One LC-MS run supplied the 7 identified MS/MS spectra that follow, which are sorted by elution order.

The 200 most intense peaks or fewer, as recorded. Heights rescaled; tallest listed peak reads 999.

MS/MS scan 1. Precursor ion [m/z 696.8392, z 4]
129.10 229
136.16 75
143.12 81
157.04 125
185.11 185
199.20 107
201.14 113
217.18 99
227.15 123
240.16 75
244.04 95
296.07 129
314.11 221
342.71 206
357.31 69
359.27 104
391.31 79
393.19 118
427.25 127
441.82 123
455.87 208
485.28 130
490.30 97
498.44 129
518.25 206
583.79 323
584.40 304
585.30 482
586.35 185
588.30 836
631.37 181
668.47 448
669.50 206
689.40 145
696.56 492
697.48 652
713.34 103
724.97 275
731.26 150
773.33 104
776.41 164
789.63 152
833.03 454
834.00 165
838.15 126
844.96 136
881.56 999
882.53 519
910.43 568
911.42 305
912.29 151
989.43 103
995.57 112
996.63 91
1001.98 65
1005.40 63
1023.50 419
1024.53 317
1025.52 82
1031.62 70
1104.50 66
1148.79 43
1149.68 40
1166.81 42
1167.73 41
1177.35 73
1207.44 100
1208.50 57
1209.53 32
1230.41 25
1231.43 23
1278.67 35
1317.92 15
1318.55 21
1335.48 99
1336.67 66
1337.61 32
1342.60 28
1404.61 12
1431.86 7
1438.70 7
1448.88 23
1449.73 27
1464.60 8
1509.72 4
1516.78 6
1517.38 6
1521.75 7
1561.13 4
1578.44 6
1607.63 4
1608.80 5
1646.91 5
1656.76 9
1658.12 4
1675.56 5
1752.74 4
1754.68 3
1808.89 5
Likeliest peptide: TPGHPPPPEIPSELGACDFEKPESPR
Est. probability: 0.90
Fragment assignments: 157.04 (y_1-H2O), 199.20 (b_2), 342.71 (b_7^2), 357.31 (y_6^2), 359.27 (y_3), 391.31 (b_8^2), 393.19 (b_4), 455.87 (b_9^2), 490.30 (b_5), 585.30 (y_5), 586.35 (y_5 13C), 588.30 (y_16^3), 713.34 (y_6), 724.97 (y_13^2), 789.63 (b_16^2 or y_14^2), 833.03 (y_15^2), 881.56 (y_16^2), 910.43 (b_9), 911.42 (b_9 13C), 989.43 (y_8), 995.57 (a_10), 1005.40 (b_10-H2O), 1023.50 (b_10), 1024.53 (b_10 13C), 1104.50 (y_9), 1207.44 (y_10), 1208.50 (y_10 13C), 1278.67 (y_11), 1335.48 (y_12), 1342.60 (y_25^2), 1448.88 (y_13), 1449.73 (b_14)

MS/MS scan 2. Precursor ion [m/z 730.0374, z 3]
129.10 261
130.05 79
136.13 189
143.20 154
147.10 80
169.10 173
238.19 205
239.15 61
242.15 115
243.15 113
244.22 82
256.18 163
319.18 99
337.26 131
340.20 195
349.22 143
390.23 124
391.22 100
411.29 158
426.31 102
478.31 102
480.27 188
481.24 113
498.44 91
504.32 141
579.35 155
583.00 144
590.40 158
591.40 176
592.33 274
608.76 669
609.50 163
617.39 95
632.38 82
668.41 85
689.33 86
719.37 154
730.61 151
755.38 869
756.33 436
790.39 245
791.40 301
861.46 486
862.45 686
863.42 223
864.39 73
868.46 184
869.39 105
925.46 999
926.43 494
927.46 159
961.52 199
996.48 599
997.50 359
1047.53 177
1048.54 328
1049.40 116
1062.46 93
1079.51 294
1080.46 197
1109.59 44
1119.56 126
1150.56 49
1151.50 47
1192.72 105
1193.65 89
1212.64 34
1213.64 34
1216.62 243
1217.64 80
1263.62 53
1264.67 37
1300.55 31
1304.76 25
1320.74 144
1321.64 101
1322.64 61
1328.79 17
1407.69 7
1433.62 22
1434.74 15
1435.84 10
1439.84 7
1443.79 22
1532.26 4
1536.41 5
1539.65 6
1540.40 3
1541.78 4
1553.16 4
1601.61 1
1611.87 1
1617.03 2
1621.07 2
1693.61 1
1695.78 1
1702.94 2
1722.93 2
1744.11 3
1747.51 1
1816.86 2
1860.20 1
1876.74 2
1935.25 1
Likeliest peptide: IKDFLQGSSCIAGIYNETTK
Est. probability: 0.90
Fragment assignments: 129.10 (y_1-H2O), 136.13 (imm(Y)), 147.10 (y_1), 242.15 (b_2), 340.20 (b_3-NH3), 349.22 (y_3), 478.31 (y_4), 504.32 (b_4), 592.33 (y_5), 617.39 (b_5), 632.38 (b_12^2), 755.38 (y_6), 756.33 (y_6 13C), 790.39 (b_15-NH3^2 or b_15-H2O^2), 861.46 (a_8), 868.46 (y_7), 869.39 (y_7 13C), 925.46 (y_8), 926.43 (y_8 13C), 996.48 (y_9), 997.50 (y_9 13C), 1062.46 (b_10-NH3), 1079.51 (b_10), 1080.46 (b_10 13C), 1109.59 (y_10), 1192.72 (b_11), 1193.65 (b_11 13C), 1212.64 (y_11), 1263.62 (b_12), 1264.67 (b_12 13C), 1320.74 (b_13), 1321.64 (b_13 13C), 1433.62 (b_14), 1434.74 (b_14 13C), 1443.79 (y_14)

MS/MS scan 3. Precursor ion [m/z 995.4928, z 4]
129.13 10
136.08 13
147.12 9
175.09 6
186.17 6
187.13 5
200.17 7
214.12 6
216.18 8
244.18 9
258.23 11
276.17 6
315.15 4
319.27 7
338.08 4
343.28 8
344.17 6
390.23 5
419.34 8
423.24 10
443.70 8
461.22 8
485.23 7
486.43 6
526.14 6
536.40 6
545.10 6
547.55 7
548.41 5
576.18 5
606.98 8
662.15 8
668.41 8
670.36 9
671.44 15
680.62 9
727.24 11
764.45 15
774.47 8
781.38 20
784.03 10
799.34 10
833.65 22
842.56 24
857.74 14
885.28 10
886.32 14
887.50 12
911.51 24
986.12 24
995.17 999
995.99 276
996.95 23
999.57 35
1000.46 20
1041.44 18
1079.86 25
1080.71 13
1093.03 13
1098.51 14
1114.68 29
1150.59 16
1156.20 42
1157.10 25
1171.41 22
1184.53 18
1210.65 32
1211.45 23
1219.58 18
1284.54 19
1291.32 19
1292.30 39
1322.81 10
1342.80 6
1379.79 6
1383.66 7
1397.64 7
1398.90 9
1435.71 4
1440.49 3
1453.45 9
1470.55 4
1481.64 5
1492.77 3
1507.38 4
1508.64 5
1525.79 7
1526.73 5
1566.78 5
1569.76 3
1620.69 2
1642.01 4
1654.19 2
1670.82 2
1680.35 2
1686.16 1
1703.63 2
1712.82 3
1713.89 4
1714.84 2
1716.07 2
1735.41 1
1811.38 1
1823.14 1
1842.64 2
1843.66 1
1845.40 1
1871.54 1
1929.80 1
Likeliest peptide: IRSTSTPNVHMVSTTAPMDSNLIQLTGQSFSTDAAGSR
Est. probability: 0.99
Bonds covered: 18 of 37
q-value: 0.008
Order not shown by the fragments: I1-R2, S3-P7, N8-H10, M11-T15, P17-N21, G27-S29, S31-T32, G36-S37
Fragment assignments: 136.08 (b_2^2), 175.09 (y_1), 244.18 (y_2-H2O), 319.27 (y_3), 390.23 (y_4), 461.22 (y_5), 547.55 (b_10^2), 576.18 (y_6), 764.45 (y_8), 781.38 (b_22^3), 842.56 (b_16^2), 911.51 (y_9), 1079.86 (y_31^3), 1114.68 (b_21^2), 1171.41 (b_22^2), 1184.53 (y_23^2), 1284.54 (y_13), 1397.64 (y_14), 1398.90 (b_26^2), 1508.64 (y_15-NH3), 1525.79 (y_15), 1526.73 (y_15 13C), 1620.69 (y_16-H2O)

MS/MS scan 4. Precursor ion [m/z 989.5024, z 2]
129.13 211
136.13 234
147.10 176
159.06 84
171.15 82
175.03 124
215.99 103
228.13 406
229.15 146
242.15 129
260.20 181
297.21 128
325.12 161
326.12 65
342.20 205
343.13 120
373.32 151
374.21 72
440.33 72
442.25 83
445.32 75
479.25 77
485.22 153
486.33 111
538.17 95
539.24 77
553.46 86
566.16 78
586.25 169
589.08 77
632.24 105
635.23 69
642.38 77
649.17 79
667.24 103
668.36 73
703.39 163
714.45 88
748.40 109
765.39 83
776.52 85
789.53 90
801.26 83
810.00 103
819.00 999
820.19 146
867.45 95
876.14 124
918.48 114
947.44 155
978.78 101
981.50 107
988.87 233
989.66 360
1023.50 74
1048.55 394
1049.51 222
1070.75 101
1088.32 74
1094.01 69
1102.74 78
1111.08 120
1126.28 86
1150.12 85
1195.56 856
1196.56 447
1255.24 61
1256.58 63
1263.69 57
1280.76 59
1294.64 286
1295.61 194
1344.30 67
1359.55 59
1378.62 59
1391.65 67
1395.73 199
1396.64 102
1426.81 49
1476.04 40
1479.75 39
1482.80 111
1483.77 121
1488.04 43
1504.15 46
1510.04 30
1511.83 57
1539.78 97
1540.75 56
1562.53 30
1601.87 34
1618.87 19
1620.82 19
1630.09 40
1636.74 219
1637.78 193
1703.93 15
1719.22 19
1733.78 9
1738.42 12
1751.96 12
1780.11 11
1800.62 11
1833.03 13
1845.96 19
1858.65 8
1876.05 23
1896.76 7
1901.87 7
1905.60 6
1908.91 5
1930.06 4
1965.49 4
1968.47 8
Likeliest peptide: LNNPGSTVFTEDCNILLK
Est. probability: 0.90
Fragment assignments: 129.13 (y_1-H2O), 147.10 (y_1), 228.13 (b_2), 242.15 (y_2-H2O), 260.20 (y_2), 325.12 (b_3-NH3), 342.20 (b_3), 373.32 (y_3), 479.25 (b_5-NH3), 486.33 (y_4), 566.16 (b_6-NH3), 667.24 (b_7-NH3), 703.39 (y_6), 765.39 (b_8-H2O), 810.00 (y_15-H2O^2), 819.00 (y_15^2), 876.14 (y_16^2), 947.44 (y_8), 1048.55 (y_9), 1049.51 (y_9 13C), 1195.56 (y_10), 1196.56 (y_10 13C), 1294.64 (y_11), 1295.61 (y_11 13C), 1378.62 (b_13), 1395.73 (y_12), 1396.64 (y_12 13C), 1482.80 (y_13), 1483.77 (y_13 13C), 1539.78 (y_14), 1540.75 (y_14 13C), 1618.87 (y_15-H2O), 1636.74 (y_15), 1637.78 (y_15 13C)

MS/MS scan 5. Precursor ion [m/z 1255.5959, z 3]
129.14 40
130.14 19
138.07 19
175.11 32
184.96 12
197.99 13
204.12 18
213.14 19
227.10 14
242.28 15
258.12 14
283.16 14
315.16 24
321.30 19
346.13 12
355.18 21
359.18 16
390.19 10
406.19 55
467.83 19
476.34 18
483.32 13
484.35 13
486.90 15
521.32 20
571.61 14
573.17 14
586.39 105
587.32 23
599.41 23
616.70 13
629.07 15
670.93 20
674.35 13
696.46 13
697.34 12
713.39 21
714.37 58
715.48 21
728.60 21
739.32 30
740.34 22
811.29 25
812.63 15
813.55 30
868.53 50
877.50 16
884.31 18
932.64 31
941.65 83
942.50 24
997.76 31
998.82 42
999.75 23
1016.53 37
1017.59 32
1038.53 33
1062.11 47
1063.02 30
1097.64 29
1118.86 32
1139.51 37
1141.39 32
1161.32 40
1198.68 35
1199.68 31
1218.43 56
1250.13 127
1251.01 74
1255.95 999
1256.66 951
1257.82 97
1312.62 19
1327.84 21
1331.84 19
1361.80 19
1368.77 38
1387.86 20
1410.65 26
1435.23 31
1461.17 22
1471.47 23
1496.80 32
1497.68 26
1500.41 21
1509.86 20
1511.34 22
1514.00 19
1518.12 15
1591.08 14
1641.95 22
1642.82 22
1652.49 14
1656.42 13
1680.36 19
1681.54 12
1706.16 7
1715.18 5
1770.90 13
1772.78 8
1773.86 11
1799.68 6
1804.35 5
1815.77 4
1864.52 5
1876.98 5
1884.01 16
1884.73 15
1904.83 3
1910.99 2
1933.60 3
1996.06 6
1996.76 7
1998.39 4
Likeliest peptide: [+42.0106]-AAPEERDLTQEQTEKLLQFQDLTGIESMDQCR
Est. probability: 0.90
Fragment assignments: 175.11 (y_1), 406.19 (y_3), 521.32 (y_4), 696.46 (b_6), 739.32 (y_6), 811.29 (b_7), 868.53 (y_7), 932.64 (b_16-H2O^2), 941.65 (b_16^2), 998.82 (y_17^2), 1038.53 (y_9), 1062.11 (b_18^2), 1139.51 (y_10), 1361.80 (y_23-H2O^2), 1410.65 (b_12), 1514.00 (b_26^2), 1680.36 (b_29^2), 1770.90 (y_15), 1884.01 (y_16)

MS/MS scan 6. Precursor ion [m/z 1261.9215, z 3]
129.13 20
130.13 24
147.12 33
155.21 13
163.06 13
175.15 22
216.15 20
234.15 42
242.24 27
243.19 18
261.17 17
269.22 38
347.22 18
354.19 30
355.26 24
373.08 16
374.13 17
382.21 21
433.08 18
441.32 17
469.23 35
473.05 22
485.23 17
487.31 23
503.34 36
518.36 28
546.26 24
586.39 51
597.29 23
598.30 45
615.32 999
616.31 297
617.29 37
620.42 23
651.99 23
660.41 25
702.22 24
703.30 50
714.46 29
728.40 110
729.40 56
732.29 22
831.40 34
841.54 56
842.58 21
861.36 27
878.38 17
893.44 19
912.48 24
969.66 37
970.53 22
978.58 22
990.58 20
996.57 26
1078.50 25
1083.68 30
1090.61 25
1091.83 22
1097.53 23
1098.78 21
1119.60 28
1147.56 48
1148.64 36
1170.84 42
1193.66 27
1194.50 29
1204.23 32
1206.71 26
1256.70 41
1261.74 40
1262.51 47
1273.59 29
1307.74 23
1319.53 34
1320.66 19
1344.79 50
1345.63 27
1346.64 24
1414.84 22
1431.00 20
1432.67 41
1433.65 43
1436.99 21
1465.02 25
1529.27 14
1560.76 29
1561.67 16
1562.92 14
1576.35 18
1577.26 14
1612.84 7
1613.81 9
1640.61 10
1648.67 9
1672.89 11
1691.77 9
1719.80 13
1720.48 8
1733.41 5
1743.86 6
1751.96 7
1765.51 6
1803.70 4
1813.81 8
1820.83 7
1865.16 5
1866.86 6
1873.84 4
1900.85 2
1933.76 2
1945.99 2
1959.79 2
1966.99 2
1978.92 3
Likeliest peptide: ELSPHSGPSGEQLIQMETEEMEACSNGALIPGNLSK
Est. probability: 0.90
Fragment assignments: 129.13 (y_1-H2O), 130.13 (y_1-NH3), 147.12 (y_1), 234.15 (y_2), 518.36 (y_5), 546.26 (b_5-H2O), 597.29 (y_6-H2O), 598.30 (y_6-NH3), 615.32 (y_6), 616.31 (y_6 13C), 660.41 (b_13^2), 728.40 (y_7), 729.40 (y_7 13C), 841.54 (y_8), 842.58 (y_8 13C), 912.48 (y_9), 969.66 (y_10), 970.53 (y_10 13C), 1078.50 (b_11), 1083.68 (y_11), 1090.61 (b_20^2), 1273.59 (y_13), 1307.74 (b_24^2), 1319.53 (b_13), 1320.66 (b_13 13C), 1432.67 (b_14), 1433.65 (b_14 13C), 1560.76 (b_15), 1561.67 (b_15 13C)

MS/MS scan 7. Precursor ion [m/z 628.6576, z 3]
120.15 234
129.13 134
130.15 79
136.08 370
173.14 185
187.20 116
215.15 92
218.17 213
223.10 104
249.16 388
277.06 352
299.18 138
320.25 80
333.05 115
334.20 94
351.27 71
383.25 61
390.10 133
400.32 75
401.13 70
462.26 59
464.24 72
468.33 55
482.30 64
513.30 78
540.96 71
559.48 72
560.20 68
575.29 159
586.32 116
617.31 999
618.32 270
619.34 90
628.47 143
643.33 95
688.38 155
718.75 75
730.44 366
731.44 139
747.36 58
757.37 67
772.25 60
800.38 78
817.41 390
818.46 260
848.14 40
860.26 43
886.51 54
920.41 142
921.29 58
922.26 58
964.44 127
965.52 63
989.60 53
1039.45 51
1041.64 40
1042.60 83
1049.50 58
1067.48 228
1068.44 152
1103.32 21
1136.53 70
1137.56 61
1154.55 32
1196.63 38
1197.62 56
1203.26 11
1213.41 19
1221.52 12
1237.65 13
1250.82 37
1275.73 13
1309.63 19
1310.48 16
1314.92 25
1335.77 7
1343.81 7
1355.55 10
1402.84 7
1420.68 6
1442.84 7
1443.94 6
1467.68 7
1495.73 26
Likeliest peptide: IYLGQLECFSLGNLDAK
Est. probability: 0.90
Fragment assignments: 120.15 (imm(F)), 129.13 (y_1-H2O), 136.08 (imm(Y)), 218.17 (y_2), 249.16 (a_2), 277.06 (b_2), 333.05 (y_3), 390.10 (b_3), 560.20 (y_5), 575.29 (b_5), 617.31 (y_6), 618.32 (y_6 13C), 688.38 (b_6), 730.44 (y_7), 731.44 (y_7 13C), 817.41 (y_8 or b_7), 920.41 (b_8), 921.29 (b_8 13C), 964.44 (y_9), 965.52 (y_9 13C), 1067.48 (y_10 or b_9), 1136.53 (b_10-H2O), 1137.56 (b_10-H2O 13C), 1154.55 (b_10), 1196.63 (y_11), 1309.63 (y_12), 1310.48 (y_12 13C)

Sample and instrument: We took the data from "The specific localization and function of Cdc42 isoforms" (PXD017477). The biological source of the sample is Homo sapiens. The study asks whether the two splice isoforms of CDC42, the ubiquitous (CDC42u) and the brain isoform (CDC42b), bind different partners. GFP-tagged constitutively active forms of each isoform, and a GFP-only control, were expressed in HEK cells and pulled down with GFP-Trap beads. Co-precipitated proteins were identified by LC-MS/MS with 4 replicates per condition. Conditions of this sample: strain: HEK; material: cell lysate; extract: GFP-Trap immunoprecipitation, on-bead trypsin/LysC digest; time: 2 days after transfection. The protease here was trypsin. Spectra from Orbitrap Fusion, fragmentation method HCD. The fragment scans are low resolution (about ±0.5 m/z).